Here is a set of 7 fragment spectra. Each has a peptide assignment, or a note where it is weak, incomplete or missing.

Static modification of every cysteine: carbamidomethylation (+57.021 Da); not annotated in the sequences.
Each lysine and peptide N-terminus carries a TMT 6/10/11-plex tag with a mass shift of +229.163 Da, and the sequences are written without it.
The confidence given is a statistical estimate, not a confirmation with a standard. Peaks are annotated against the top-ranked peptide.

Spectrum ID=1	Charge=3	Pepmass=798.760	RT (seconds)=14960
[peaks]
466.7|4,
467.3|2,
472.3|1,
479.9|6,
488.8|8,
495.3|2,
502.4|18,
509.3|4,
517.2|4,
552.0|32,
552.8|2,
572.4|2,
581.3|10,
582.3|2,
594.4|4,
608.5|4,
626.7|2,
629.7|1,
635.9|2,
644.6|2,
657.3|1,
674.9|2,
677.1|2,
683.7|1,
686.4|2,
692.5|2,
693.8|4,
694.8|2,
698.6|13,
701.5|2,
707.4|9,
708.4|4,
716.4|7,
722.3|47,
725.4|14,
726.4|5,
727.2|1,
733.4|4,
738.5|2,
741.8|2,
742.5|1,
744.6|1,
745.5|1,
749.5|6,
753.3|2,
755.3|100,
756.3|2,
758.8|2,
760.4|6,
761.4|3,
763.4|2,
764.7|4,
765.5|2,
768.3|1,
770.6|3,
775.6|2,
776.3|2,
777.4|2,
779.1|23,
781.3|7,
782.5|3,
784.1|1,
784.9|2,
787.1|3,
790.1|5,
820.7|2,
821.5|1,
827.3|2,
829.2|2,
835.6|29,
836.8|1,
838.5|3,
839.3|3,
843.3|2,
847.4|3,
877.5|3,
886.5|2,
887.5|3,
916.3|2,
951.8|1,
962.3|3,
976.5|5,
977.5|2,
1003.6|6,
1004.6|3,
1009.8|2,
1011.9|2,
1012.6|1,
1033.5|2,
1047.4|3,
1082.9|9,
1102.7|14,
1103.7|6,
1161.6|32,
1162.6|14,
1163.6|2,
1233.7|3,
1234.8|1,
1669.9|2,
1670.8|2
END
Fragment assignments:
725.4 y8
838.5 y9 +I
1233.7 y13
760.4 b6
847.4 b7 +S
976.5 b8 +E
488.8 b8++
1033.5 b9 +G
1161.6 b10 +Q
581.3 b10++
693.8 b12++ +PQ
722.3 b13++ +G
779.1 b14++ +L
1669.9 b15 +I
835.6 b15++
962.3 b18++ +PGV
1082.9 b21++ +VAA
707.4 y8-H2O
708.4 y8-H2O 13C
726.4 y8 13C
761.4 b6 13C
977.5 b8 13C
1162.6 b10 13C
1234.8 y13 13C
1670.8 b15 13C
Leading candidate: GTDGAESEGQPQGLIPGVVAAVL (strong, 90%)

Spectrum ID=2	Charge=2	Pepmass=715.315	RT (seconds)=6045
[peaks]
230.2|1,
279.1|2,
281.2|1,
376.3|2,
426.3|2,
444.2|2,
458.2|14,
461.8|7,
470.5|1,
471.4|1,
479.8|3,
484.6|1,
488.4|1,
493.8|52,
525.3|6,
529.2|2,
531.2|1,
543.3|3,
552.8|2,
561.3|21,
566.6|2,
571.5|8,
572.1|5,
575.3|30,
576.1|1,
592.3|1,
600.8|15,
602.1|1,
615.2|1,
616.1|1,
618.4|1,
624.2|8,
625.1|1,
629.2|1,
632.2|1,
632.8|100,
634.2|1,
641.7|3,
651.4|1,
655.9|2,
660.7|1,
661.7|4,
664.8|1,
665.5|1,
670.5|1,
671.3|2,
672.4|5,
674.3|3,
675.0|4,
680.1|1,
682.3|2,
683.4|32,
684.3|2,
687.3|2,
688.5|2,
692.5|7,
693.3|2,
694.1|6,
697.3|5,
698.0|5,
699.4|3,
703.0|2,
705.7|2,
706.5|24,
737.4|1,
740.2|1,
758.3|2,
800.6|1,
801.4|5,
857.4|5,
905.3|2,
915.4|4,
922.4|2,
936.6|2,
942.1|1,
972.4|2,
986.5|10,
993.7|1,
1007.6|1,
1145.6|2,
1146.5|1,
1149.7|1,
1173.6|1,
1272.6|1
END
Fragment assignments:
444.2 y3 +YDF
905.3 y7
525.3 b3 +GTH
672.4 b4 +M(ox)
801.4 b5 +E
915.4 b6 +N
458.2 b6++
986.5 b7 +A
493.8 b7++
575.3 b8++ +Y
632.8 b9++ +D
706.5 precursor-H2O++
Leading candidate: GTHM(ox)ENAYDF (very strong, 99%)

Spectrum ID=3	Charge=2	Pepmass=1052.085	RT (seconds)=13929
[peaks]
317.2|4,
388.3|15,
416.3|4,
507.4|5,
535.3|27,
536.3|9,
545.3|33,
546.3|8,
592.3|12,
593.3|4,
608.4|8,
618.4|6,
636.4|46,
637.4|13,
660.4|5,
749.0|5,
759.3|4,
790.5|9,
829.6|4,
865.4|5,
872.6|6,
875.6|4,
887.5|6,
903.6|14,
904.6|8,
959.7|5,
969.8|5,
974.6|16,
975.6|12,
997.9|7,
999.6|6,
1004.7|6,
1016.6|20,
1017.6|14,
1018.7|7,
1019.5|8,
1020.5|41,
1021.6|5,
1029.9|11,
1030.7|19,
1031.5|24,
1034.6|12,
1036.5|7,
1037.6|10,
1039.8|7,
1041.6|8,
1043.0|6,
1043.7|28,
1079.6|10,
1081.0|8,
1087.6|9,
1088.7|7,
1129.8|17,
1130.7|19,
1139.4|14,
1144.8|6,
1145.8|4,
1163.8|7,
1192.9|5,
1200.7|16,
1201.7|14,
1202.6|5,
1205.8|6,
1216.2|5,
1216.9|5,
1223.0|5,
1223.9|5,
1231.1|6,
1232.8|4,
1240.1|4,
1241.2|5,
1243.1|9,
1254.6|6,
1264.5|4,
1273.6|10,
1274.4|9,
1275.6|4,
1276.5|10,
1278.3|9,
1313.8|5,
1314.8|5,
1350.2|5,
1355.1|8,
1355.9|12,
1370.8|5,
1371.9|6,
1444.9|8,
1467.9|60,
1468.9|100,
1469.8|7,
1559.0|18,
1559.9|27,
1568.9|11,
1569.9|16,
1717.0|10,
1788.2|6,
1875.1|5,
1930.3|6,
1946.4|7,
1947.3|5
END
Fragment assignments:
416.3 y3 +IQR
545.3 y4 +E
660.4 y5 +D
759.3 y6 +V
872.6 y7 +L
959.7 y8 +S
1016.6 y9 +G
1129.8 y10 +L
1200.7 y11 +A
1313.8 y12 +L
1370.8 y13 +G
1467.9 y14 +P
1568.9 y15 +T
317.2 b1 +S
388.3 b2 +A
535.3 b3 +F
636.4 b4 +T
790.5 b6 +PG
903.6 b7 +L
974.6 b8 +A
1087.6 b9 +L
1144.8 b10 +G
1559.0 b14
999.6 y9-NH3
618.4 b4-H2O
507.4 a3
608.4 a4
875.6 a7
536.3 b3 13C
546.3 y4 13C
637.4 b4 13C
904.6 b7 13C
975.6 b8 13C
1017.6 y9 13C
1088.7 b9 13C
1145.8 b10 13C
1201.7 y11 13C
Leading candidate: SAFTPGLALGSLVDEIQR (very strong, 99%)

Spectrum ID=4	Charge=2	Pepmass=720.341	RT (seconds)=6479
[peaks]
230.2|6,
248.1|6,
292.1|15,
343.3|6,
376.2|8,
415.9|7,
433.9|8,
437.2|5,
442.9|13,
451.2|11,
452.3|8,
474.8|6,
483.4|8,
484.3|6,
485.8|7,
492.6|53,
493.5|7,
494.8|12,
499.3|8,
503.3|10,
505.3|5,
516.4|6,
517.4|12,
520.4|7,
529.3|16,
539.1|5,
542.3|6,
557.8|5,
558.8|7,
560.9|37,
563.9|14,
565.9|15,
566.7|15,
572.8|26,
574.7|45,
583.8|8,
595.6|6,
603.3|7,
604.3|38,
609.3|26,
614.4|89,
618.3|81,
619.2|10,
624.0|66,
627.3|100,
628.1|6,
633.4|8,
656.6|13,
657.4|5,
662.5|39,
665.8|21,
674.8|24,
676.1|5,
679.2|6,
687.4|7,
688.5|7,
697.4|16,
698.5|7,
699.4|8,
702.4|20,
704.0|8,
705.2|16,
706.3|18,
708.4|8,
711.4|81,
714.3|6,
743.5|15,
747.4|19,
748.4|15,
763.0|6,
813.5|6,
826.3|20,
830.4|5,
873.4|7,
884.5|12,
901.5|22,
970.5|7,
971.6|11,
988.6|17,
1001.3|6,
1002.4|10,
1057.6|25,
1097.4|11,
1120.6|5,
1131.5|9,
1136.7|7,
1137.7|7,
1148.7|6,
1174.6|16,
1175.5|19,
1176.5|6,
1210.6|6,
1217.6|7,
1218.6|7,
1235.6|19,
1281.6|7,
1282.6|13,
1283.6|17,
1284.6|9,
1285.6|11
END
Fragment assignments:
292.1 y2 +SW
539.1 y4 +SC
697.4 y6 +SA
826.3 y7 +E
1097.4 y9 +RD
343.3 b1 +I
499.3 b2 +R
614.4 b3 +D
743.5 b4 +E
830.4 b5 +S
901.5 b6 +A
451.2 b6++
988.6 b7 +S
494.8 b7++
1148.7 b8 +C
574.7 b8++
1235.6 b9 +S
618.3 b9++
679.2 y6-H2O
813.5 b5-NH3
884.5 b6-NH3
970.5 b7-H2O
971.6 b7-NH3
1131.5 b8-NH3
1217.6 b9-H2O
1218.6 b9-NH3
1120.6 a8
711.4 precursor-H2O++
698.5 y6 13C
Leading candidate: IRDESASCSW (very strong, 99%)

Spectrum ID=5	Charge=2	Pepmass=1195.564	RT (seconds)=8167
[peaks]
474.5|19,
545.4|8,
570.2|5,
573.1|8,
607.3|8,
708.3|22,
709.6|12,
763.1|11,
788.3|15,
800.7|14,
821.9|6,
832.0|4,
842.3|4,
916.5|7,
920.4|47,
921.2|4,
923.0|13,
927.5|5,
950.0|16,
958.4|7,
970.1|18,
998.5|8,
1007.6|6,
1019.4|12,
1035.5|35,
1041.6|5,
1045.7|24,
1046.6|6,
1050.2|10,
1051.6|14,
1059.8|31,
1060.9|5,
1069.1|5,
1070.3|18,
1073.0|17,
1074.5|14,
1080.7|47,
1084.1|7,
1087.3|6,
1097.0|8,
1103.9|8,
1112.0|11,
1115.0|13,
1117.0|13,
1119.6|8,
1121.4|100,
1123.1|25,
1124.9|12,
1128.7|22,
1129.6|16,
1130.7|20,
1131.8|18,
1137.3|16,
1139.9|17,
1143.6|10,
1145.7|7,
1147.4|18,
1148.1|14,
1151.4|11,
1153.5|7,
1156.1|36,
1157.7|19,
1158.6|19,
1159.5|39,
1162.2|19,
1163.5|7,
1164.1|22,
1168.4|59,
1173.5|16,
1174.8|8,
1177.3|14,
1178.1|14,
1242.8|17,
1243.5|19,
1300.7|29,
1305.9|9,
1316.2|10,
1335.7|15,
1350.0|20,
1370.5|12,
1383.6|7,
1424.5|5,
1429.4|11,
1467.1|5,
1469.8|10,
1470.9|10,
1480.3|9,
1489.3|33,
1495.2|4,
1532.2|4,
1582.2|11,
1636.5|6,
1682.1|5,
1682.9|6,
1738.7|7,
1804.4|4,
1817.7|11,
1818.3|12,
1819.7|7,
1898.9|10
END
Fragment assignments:
607.3 y5
708.3 y6 +T
920.4 y8 +PD
1019.4 y9 +V
1147.4 y10 +Q
958.4 y18++
474.5 b2 +ED
927.5 b7
1242.8 b10 +LSD
1469.8 b12 +QV
1682.1 b14 +PD
1898.9 y18-NH3
545.4 a3
921.2 y8 13C
1470.9 b12 13C
Leading candidate: EDVPAADLSDQVPDTDSETR at M+1 (moderate, 80%)

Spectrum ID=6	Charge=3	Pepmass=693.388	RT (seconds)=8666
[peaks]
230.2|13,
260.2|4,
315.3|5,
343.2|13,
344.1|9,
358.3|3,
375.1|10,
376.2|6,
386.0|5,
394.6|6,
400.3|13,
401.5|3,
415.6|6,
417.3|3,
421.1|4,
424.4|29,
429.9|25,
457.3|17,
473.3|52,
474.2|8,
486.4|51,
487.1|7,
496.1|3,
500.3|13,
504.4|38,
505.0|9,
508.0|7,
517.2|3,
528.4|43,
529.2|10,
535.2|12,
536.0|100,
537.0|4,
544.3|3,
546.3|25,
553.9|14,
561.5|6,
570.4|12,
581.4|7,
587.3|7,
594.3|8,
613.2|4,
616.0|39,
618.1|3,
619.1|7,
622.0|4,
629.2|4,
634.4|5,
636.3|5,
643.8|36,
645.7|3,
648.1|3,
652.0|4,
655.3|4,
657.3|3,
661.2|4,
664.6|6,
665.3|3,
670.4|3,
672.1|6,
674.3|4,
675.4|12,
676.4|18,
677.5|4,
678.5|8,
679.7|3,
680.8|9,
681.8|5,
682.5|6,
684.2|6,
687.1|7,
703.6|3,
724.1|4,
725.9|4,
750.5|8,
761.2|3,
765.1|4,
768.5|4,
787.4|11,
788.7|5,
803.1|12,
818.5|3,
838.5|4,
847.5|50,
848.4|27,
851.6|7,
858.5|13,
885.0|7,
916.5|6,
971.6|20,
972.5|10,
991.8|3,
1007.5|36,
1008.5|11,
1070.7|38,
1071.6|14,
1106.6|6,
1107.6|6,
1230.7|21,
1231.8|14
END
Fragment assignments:
473.3 y2 +PK
587.3 y3 +N
750.5 y4 +Y
847.5 y5 +P
424.4 y5++
1007.5 y6 +C
504.4 y6++
1106.6 y7 +V
553.9 y7++
544.3 b4
787.4 b7 +GSV
858.5 b8 +A
429.9 b8++
971.6 b9 +I
486.4 b9++
1070.7 b10 +V
536.0 b10++
1230.7 b11 +C
616.0 b11++
803.1 b14++ +PYN
851.6 b15++ +P
570.4 y3-NH3
670.4 b6-H2O
474.2 y2 13C
848.4 y5 13C
972.5 b9 13C
1008.5 y6 13C
1071.6 b10 13C
1231.8 b11 13C
Leading candidate: GVTGGSVAIVCPYNPK at M+1 (very strong, 99%)

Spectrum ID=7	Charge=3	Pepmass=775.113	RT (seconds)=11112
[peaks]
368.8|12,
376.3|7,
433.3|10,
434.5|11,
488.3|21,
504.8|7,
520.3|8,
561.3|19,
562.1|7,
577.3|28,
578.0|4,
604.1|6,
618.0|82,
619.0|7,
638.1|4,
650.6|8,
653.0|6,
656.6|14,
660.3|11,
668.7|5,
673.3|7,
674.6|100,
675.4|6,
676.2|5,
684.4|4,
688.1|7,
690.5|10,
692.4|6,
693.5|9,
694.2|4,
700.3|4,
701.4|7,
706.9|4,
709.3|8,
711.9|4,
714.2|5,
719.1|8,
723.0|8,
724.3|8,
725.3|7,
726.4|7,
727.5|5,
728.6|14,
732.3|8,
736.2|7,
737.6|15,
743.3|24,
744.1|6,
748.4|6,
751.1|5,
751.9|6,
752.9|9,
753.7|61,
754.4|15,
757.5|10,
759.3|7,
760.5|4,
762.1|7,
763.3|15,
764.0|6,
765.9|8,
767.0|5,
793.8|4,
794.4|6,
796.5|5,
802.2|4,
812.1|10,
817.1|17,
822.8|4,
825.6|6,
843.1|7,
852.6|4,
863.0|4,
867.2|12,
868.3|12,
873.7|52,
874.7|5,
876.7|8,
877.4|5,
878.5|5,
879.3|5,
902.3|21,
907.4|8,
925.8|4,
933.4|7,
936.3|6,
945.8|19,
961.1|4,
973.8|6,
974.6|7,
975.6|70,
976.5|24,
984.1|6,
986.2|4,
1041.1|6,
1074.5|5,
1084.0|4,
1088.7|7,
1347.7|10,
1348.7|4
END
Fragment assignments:
376.3 y1 +K
433.3 y2 +G
520.3 y3 +S
577.3 y4 +G
690.5 y5 +L
975.6 y8 +PGM
488.3 y8++
1088.7 y9 +L
743.3 y13++
701.4 b5
561.3 b9++
618.0 b10++ +L
1347.7 b11 +L
674.6 b11++
723.0 b12++ +P
817.1 b14++ +GM
873.7 b15++ +L
902.3 b16++ +G
945.8 b17++ +S
867.2 y15-H2O++
976.5 y8 13C
1348.7 b11 13C
Leading candidate: VGEGEHAVLLLPGMLGSGK at M+1 (very strong, 99%)

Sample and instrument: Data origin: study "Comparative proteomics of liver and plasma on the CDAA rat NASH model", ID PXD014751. Taxonomy: Rattus norvegicus. Recorded for this sample: strain: Han Wistar (RjHan:WI); time: 12 weeks on diet; diet: CDAA and CSAA animals mixed in one TMT plex. The peptides result from digestion with trypsin. MS2 spectra: CID, acquired on Orbitrap Fusion Lumos. The fragment scans are low resolution (about ±0.5 m/z).